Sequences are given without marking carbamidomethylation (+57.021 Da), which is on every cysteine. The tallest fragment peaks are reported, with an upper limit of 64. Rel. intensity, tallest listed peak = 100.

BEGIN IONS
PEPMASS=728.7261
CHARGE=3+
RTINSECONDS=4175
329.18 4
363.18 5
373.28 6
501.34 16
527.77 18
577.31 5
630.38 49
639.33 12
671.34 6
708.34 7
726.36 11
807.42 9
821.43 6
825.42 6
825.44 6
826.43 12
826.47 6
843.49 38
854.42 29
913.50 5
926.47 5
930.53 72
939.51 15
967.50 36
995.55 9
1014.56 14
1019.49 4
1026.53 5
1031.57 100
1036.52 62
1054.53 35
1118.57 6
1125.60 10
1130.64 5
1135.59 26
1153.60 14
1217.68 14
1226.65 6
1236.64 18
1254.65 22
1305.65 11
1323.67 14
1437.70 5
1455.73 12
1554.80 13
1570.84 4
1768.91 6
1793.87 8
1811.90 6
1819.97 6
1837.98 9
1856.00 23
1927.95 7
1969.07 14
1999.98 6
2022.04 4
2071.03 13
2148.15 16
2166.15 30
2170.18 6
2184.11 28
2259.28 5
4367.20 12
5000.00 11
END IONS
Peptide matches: {"TNIPHQYISISTNVDQILK": "medium, 75%"}
Precursor neutral mass: 2183.156 Da
Marked peaks:
930.53	y8
1036.52	b9-H2O
967.50	b8
1054.53	b9
854.42	b7
1856.00	y16
1254.65	b11
1236.64	b11-H2O
527.77	b9^2
501.34	y4
939.51	a8
1217.68	y11
1969.07	y17
639.33	internal PHQYI
726.36	internal PHQYIS
1837.98	y16-H2O
1793.87	b16-H2O
373.28	y3
1811.90	b16
1130.64	y10
913.50	y8-NH3
363.18	internal PHQ
329.18	b3

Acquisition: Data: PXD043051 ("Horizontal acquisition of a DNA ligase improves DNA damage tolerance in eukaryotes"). The sample was prepared from Adineta vaga. Protease: trypsin. Acquisition instrument: timsTOF Pro.